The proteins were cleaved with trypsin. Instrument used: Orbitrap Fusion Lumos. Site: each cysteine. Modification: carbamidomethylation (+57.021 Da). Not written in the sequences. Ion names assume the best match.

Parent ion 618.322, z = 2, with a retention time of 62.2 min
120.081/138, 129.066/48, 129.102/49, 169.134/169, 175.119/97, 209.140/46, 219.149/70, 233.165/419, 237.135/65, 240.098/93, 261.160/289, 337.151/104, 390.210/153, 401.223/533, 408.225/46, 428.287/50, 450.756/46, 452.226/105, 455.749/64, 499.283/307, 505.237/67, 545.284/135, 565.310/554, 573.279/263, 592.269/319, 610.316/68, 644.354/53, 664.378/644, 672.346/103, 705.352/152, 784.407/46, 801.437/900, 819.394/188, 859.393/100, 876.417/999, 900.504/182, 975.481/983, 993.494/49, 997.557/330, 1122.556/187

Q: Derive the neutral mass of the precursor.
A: Using (m/z − 1.00728) × 2, the mass is 1234.629 Da.

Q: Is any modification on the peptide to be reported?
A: No modifications to list.

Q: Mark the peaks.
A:
y1	175.119
y3	390.210
y4	505.237
y5	592.269
y6	705.352
y7	819.394
y8	876.417
y9	975.481
y10	1122.556
b2	261.160
y8-17	859.393
a2	233.165
immonium F	120.081

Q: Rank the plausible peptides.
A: IFVGNLSDNTR, probability 99%

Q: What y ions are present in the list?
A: y1, y3, y4, y5, y6, y7, y8, y9 and y10.

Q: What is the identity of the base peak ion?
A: The ion y8 gives the peak at m/z 876.417; it corresponds to the last 8 residues (GNLSDNTR), charge 1+.

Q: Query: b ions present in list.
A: b2.

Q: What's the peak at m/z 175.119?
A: The annotation at m/z 175.119 is y1, which stands for the last residue (R), charge 1+.